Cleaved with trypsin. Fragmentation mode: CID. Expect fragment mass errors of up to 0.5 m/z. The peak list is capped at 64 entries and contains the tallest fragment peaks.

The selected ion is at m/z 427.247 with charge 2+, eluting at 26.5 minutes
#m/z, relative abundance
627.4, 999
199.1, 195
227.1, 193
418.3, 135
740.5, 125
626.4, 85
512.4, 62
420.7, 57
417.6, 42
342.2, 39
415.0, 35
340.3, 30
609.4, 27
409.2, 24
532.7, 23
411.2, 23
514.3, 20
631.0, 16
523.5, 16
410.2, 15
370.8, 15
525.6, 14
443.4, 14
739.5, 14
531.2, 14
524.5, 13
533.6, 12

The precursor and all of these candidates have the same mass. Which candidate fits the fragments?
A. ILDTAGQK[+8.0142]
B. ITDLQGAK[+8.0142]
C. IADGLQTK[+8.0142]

Candidate A.

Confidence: 99%
Assignments: a2 (199.1), b2 (227.1), y3 (340.3), b3 (342.2), y4 (411.2), prec-H2O 2+ (418.3), y5 (512.4), b5 (514.3), y6-H2O (609.4), y6 (627.4), y7 (740.5)